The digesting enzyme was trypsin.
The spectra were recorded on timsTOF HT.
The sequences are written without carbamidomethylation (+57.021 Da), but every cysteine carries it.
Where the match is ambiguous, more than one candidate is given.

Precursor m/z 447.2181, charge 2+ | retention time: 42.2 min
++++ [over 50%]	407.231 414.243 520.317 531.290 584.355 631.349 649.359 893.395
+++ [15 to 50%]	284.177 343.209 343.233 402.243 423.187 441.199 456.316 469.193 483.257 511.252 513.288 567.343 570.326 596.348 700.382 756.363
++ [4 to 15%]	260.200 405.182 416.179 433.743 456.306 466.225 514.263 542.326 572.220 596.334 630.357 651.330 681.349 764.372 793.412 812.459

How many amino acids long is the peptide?
Residues: 7.

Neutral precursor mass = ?
Applying (m/z − 1.00728) × 2 yields 892.422 Da.

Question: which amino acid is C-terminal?
Lysine, written K.

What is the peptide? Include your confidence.
EDELM(+15.99)IK (confident)

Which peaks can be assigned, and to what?
407.231 (y(3)); 520.317 (y(4)); 649.359 (y(5)); 631.349 (y(5)-H2O); 469.193 (b(4)-H2O); 456.316 (y(4)-CH4SO); 343.233 (y(3)-CH4SO); 764.372 (y(6)); 260.200 (y(2))